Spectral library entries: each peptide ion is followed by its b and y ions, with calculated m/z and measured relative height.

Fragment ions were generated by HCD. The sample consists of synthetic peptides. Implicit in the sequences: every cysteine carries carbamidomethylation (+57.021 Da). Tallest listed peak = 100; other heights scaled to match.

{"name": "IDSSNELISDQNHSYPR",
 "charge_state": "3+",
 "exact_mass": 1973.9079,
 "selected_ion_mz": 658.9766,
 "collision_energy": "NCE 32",
 "masses": [175.119, 229.118, 272.172, 316.150, 330.167, 435.235, 451.217, 508.731, 522.267, 552.247, 608.789, 646.268, 659.326, 665.331, 729.852, 759.352, 773.369, 786.874, 830.390, 873.906, 901.427, 931.419, 1016.454, 1103.486, 1216.571, 1329.655],
 "heights": [5, 33, 30, 7, 3, 16, 4, 13, 27, 59, 43, 7, 20, 30, 11, 2, 14, 15, 8, 17, 23, 24, 15, 100, 44, 13],
 "ann": ["y1", "b2", "y2", "b3", "y5 2+", "y3", "y7 2+", "y8 2+", "y4", "y9 2+", "y10 2+", "b6", "y5", "y11 2+", "y12 2+", "b7", "y6", "y13 2+", "y14 2+", "y15 2+", "y7", "y16 2+", "y8", "y9", "y10", "y11"]}

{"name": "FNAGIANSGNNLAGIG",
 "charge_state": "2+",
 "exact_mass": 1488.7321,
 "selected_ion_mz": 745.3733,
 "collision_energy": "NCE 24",
 "masses": [189.123, 246.145, 262.119, 317.182, 503.261, 574.298, 688.341, 775.373, 987.485, 1060.481, 1173.565, 1244.602, 1301.623],
 "heights": [34, 20, 20, 23, 45, 21, 20, 17, 23, 20, 25, 21, 100],
 "ann": ["y2", "y3", "b2", "y4", "b5", "b6", "b7", "b8", "y11", "b11", "b12", "b13", "b14"]}

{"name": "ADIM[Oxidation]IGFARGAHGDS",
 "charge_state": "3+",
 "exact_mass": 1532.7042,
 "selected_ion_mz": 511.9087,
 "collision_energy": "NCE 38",
 "masses": [106.050, 187.071, 221.077, 278.098, 300.155, 385.681, 415.157, 447.191, 459.215, 486.194, 487.726, 543.216, 544.268, 560.284, 617.785, 674.327, 699.317, 764.365, 770.354, 917.422, 974.444, 1048.524, 1087.528],
 "heights": [27, 43, 9, 2, 27, 3, 35, 12, 8, 3, 60, 9, 45, 15, 29, 3, 8, 2, 20, 16, 100, 3, 29],
 "ann": ["y1", "b2", "y2", "y3", "b3", "y8 2+", "y4", "b4", "y9 2+", "y5", "y10 2+", "y6", "y11 2+", "b11 2+", "y12 2+", "y13 2+", "y7", "b7", "y8", "y9", "y10", "b10", "y11"]}

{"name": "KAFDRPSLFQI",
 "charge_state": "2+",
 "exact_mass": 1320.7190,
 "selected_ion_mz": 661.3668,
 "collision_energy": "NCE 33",
 "masses": [132.102, 200.139, 260.160, 347.208, 401.714, 407.229, 458.256, 462.235, 531.790, 595.819, 618.336, 704.398, 715.389, 802.421, 860.499, 915.505, 975.526, 1062.573, 1122.594, 1190.632, 1193.631],
 "heights": [13, 12, 20, 4, 4, 6, 19, 12, 48, 57, 24, 5, 1, 9, 21, 49, 21, 100, 72, 18, 77],
 "ann": ["y1", "b2", "y2", "b3", "b7 2+", "y3", "b8 2+", "b4", "b9 2+", "b10 2+", "b5", "y6", "b6", "b7", "y7", "b8", "y8", "b9", "y9", "b10", "y10"]}

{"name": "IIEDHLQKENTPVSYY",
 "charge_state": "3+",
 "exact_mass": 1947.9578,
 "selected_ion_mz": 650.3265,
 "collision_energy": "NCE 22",
 "masses": [182.081, 227.175, 345.145, 356.218, 432.177, 471.245, 531.245, 553.796, 608.304, 610.817, 628.298, 661.341, 709.867, 721.388, 729.345, 739.867, 759.402, 797.381, 802.918, 849.446, 861.902, 884.449, 918.444, 977.541, 1100.526, 1106.584, 1220.627, 1228.584, 1321.675],
 "heights": [100, 11, 34, 1, 6, 1, 1, 1, 3, 1, 6, 9, 3, 5, 1, 1, 23, 1, 47, 13, 12, 32, 6, 1, 1, 1, 1, 1, 2],
 "ann": ["y1", "b2", "y2", "b3", "y3", "b4", "y4", "b9 2+", "b5", "b10 2+", "y5", "b11 2+", "b12 2+", "b6", "y6", "y12 2+", "b13 2+", "y13 2+", "b14 2+", "b7", "y14 2+", "b15 2+", "y15 2+", "b8", "y9", "b9", "b10", "y10", "b11"]}

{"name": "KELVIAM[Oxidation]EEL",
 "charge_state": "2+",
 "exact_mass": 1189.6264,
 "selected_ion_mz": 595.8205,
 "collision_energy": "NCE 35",
 "masses": [132.102, 258.145, 327.713, 371.229, 390.187, 401.231, 470.297, 537.222, 583.381, 608.260, 654.419, 801.454, 930.496, 1059.539],
 "heights": [100, 26, 8, 32, 7, 12, 56, 10, 60, 8, 66, 31, 32, 23],
 "ann": ["y1", "b2", "b6 2+", "b3", "y3", "b7 2+", "b4", "y4", "b5", "y5", "b6", "b7", "b8", "b9"]}

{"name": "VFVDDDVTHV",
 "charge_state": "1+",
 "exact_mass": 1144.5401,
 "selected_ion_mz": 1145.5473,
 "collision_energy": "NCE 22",
 "masses": [255.145, 356.193, 455.261, 461.239, 570.288, 685.315, 691.293, 790.362, 800.342, 891.409, 899.411, 1028.468, 1046.479],
 "heights": [39, 61, 18, 6, 23, 31, 23, 21, 12, 28, 14, 100, 22],
 "ann": ["y2", "y3", "y4", "b4", "y5", "y6", "b6", "b7", "y7", "b8", "y8", "b9", "y9"]}

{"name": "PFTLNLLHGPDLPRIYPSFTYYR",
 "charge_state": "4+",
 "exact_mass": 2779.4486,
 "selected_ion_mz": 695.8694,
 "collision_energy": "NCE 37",
 "masses": [175.119, 245.128, 338.182, 346.176, 459.260, 467.227, 468.769, 501.246, 562.323, 573.303, 602.293, 661.336, 683.351, 686.387, 699.030, 731.878, 774.739, 788.420, 812.434, 836.394, 845.933, 846.116, 894.459, 895.139, 922.970, 933.446, 991.500, 1048.042, 1096.510, 1104.584, 1161.605, 1209.594, 1218.147],
 "heights": [22, 23, 2, 15, 3, 2, 1, 2, 1, 9, 4, 19, 2, 10, 1, 16, 3, 74, 3, 3, 5, 3, 33, 3, 100, 14, 76, 25, 6, 7, 9, 6, 2],
 "ann": ["y1", "b2", "y2", "b3", "b4", "y7 2+", "b8 2+", "y3", "b15 3+", "b5", "y4", "y16 3+", "y10 2+", "b6", "y17 3+", "y11 2+", "y19 3+", "y12 2+", "y20 3+", "y6", "y13 2+", "y21 3+", "y14 2+", "y22 3+", "y15 2+", "y7", "y16 2+", "y17 2+", "y8", "y18 2+", "y19 2+", "y9", "y20 2+"]}

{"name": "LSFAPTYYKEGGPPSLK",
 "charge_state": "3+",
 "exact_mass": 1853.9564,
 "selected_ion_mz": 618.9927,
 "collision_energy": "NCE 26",
 "masses": [147.113, 201.123, 260.197, 271.171, 347.229, 348.192, 419.229, 444.282, 456.761, 538.293, 541.334, 598.356, 619.824, 655.377, 670.348, 718.875, 754.393, 784.420, 827.927, 871.443, 912.515, 1075.578, 1238.642, 1339.689, 1436.742, 1507.779],
 "heights": [3, 20, 1, 1, 1, 6, 4, 1, 1, 1, 3, 2, 7, 5, 4, 100, 36, 6, 64, 47, 4, 5, 2, 1, 2, 1],
 "ann": ["y1", "b2", "y2", "y5 2+", "y3", "b3", "b4", "y4", "y9 2+", "y10 2+", "y5", "y6", "y11 2+", "y7", "y12 2+", "y13 2+", "y14 2+", "y8", "y15 2+", "y16 2+", "y9", "y10", "y11", "y12", "y13", "y14"]}

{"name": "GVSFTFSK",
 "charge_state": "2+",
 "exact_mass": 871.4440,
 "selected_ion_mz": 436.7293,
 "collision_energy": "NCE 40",
 "masses": [147.113, 157.097, 234.145, 244.129, 381.213, 482.261, 629.329, 716.361, 726.346],
 "heights": [100, 47, 82, 12, 39, 40, 16, 25, 6],
 "ann": ["y1", "b2", "y2", "b3", "y3", "y4", "y5", "y6", "b7"]}

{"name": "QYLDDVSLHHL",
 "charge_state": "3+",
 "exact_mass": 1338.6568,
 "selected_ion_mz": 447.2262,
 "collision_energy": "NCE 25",
 "masses": [132.102, 136.078, 260.156, 269.161, 292.129, 303.672, 353.206, 405.213, 406.220, 410.719, 468.233, 519.304, 520.240, 524.775, 606.336, 635.267, 705.404, 734.336, 820.431, 935.458],
 "heights": [16, 11, 5, 25, 5, 29, 17, 3, 32, 18, 75, 23, 3, 66, 100, 14, 10, 2, 11, 12],
 "ann": ["y1", "immonium Y", "y4 2+", "y2", "b2", "y5 2+", "y6 2+", "b3", "y3", "y7 2+", "y8 2+", "y4", "b4", "y9 2+", "y5", "b5", "y6", "b6", "y7", "y8"]}

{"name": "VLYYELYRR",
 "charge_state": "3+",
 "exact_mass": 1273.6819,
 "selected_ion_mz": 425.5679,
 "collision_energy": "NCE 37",
 "masses": [175.119, 213.160, 247.645, 304.187, 331.220, 368.709, 450.240, 494.283, 531.772, 588.314, 607.367, 736.410, 899.473, 1062.537],
 "heights": [74, 13, 2, 27, 3, 9, 48, 8, 100, 33, 9, 13, 12, 2],
 "ann": ["y1", "b2", "y3 2+", "y4 2+", "y2", "y5 2+", "y6 2+", "y3", "y7 2+", "y8 2+", "y4", "y5", "y6", "y7"]}

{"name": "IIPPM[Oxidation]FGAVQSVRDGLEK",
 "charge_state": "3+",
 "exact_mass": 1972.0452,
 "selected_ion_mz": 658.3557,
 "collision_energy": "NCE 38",
 "masses": [147.113, 227.175, 446.261, 452.248, 516.278, 561.288, 565.812, 601.330, 629.841, 703.375, 717.389, 776.893, 816.457, 825.419, 873.946, 903.489, 1031.548, 1130.616, 1201.654, 1258.675, 1405.743, 1552.779],
 "heights": [100, 24, 22, 2, 6, 10, 11, 8, 29, 53, 16, 13, 9, 21, 19, 33, 31, 26, 11, 20, 15, 3],
 "ann": ["y1", "b2", "y4", "y8 2+", "y9 2+", "y5", "y10 2+", "y11 2+", "y12 2+", "y13 2+", "y6", "y14 2+", "y7", "y15 2+", "y16 2+", "y8", "y9", "y10", "y11", "y12", "y13", "y14"]}